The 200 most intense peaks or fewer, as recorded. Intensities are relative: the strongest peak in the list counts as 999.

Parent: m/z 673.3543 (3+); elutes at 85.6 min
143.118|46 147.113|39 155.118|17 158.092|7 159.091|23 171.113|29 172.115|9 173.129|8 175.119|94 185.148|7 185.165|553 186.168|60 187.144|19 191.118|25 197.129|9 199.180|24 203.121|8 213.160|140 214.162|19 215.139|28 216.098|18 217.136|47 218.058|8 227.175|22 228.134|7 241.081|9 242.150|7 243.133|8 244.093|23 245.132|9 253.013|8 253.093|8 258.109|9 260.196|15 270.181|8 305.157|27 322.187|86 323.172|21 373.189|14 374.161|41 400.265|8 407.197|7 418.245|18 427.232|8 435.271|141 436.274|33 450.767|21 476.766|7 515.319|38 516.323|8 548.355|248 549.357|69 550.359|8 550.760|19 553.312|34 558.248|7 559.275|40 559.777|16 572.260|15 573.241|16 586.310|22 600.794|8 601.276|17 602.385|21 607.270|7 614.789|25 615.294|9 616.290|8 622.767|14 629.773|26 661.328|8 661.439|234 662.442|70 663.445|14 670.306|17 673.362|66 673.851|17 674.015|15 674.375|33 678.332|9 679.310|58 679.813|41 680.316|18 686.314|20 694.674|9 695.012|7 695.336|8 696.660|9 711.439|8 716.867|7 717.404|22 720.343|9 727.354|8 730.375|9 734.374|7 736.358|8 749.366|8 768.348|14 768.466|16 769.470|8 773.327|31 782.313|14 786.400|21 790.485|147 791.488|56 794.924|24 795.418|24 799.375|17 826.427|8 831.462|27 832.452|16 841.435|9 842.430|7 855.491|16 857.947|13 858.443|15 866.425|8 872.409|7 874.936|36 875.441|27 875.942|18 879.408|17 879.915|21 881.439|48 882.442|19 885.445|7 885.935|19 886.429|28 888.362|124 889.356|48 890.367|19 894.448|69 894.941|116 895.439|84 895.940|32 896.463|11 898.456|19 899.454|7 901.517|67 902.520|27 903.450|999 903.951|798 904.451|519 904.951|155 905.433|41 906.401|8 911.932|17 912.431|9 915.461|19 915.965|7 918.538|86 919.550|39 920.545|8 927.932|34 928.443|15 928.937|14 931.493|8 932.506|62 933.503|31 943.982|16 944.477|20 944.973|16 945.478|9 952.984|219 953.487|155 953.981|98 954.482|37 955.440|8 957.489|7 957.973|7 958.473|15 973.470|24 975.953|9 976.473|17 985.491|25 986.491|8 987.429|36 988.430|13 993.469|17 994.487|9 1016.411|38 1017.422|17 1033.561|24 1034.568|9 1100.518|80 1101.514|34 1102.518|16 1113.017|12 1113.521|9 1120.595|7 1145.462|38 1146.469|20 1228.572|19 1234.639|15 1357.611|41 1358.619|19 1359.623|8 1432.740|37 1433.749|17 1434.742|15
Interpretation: LVGC(+57.02)RPTGGSDQEILLFR
Confidence in the match: 0.99
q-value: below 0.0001
Protein match: Probable ethanolamine kinase (etnk, A7SK27)
Taxon: Nematostella vectensis
Measured neutral mass: 2017.041 Da
Order taken from the database: P6-T7
Fragment matches: y1 at 175.119; y2 at 322.187; y3 at 435.271; y4 at 548.355; y5 at 661.439; y6 at 790.485; y7 at 918.538; y8 at 1033.561; y9 at 1120.595; y11 at 1234.639; y13 at 1432.740; y13²⁺ at 716.867; y14²⁺ at 794.924; y15²⁺ at 874.936; y16²⁺ at 903.450; y17²⁺ at 952.984; b2 at 213.160; b3 at 270.181; b5 at 586.310; b8 at 841.435; b9 at 898.456; b10 at 985.491; b11 at 1100.518; b11²⁺ at 550.760; b12 at 1228.572; b12²⁺ at 614.789; b13 at 1357.611; b13²⁺ at 679.310; y1-NH3 at 158.092; y2-NH3 at 305.157; y3-NH3 at 418.245; y7-NH3 at 901.517; y7-H2O²⁺ at 450.767; y15-NH3²⁺ at 866.425; y16-H2O²⁺ at 894.448; y16-NH3²⁺ at 894.941; y17-H2O²⁺ at 943.982; y17-NH3²⁺ at 944.477; b13-H2O²⁺ at 670.306; a2 at 185.165; a10 at 957.489; internal IL-CO at 199.180; internal EI-CO at 215.139; internal TGG at 216.098; internal GC(+57.02) at 218.058; internal IL at 227.175; internal EI at 243.133; internal DQ at 244.093; internal QE at 258.109; internal GC(+57.02)R at 374.161; a2 iso1 at 186.168; b2 iso1 at 214.162; y3 iso1 at 436.274; y4 iso1 at 549.357; y4 iso2 at 550.359; b12²⁺ iso1 at 615.294; y5 iso1 at 662.442; y5 iso2 at 663.445; b13²⁺ iso1 at 679.813; b13²⁺ iso2 at 680.316; y6 iso1 at 791.488; y15²⁺ iso1 at 875.441; y15²⁺ iso2 at 875.942; y16-NH3²⁺ iso1 at 895.439; y16-NH3²⁺ iso2 at 895.940; b9 iso1 at 899.454; y7-NH3 iso1 at 902.520; y16²⁺ iso1 at 903.951; y16²⁺ iso2 at 904.451; y16²⁺ iso3 at 904.951; y7 iso1 at 919.550; y7 iso2 at 920.545; y17-NH3²⁺ iso1 at 944.973; y17-NH3²⁺ iso2 at 945.478; y17²⁺ iso1 at 953.487; y17²⁺ iso2 at 953.981; y17²⁺ iso3 at 954.482; b10 iso1 at 986.491; y8 iso1 at 1034.568; b11 iso1 at 1101.514; b11 iso2 at 1102.518; b13 iso1 at 1358.619; b13 iso2 at 1359.623; y13 iso1 at 1433.749; y13 iso2 at 1434.742

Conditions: The sample was prepared from Nematostella vectensis. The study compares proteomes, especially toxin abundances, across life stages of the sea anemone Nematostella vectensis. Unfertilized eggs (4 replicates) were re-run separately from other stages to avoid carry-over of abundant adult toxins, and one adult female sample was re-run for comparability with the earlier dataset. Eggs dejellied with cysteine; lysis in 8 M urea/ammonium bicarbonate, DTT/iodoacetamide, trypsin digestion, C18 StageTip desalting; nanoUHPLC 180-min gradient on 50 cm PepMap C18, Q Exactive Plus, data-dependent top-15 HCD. The protease here was trypsin. Fragmentation: HCD.